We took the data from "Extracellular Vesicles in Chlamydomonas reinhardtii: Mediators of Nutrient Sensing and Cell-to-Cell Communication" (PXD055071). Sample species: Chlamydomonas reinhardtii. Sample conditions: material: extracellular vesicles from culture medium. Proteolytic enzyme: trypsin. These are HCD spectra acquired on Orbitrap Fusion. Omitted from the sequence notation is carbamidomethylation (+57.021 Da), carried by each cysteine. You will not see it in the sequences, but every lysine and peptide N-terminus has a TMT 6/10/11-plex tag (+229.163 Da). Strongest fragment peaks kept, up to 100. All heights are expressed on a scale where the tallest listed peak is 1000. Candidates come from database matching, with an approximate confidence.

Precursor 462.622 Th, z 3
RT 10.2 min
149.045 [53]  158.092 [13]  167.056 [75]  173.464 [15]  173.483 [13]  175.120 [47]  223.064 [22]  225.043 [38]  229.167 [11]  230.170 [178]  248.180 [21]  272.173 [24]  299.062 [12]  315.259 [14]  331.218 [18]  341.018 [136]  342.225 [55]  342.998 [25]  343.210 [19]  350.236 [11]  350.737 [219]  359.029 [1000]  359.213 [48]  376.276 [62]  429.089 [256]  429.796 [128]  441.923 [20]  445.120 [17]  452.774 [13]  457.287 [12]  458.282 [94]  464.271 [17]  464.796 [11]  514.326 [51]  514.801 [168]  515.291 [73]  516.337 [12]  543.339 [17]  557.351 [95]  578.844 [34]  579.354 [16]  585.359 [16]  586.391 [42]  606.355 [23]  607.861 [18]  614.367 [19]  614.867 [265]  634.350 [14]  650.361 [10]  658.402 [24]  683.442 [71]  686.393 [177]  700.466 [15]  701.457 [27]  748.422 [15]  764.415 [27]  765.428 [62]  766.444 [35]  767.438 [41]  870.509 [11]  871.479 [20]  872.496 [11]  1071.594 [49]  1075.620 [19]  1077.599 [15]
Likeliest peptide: EVVEPARK (confidence 99%)
Modifications: only the fixed ones; Formula: C56[13C]8H110N14[15N]2O17; Backbone bonds with an ion: 5 of 7; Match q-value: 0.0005; Residues whose order the peaks leave open: P5-R7
Peak labels:
| m/z | ion |
|---|---|
| 230.17 | cleaved tag |
| 331.22 | a1 |
| 342.23 | y4-17^2 |
| 350.74 | y4^2 |
| 359.21 | b1 |
| 376.28 | y1 |
| 458.28 | b2 |
| 464.80 | y6^2 |
| 514.33 | y7^2 |
| 557.35 | b3 |
| 586.39 | y3-17 |
| 658.40 | a4 |
| 683.44 | y4-17 |
| 686.39 | b4 |
| 700.47 | y4 |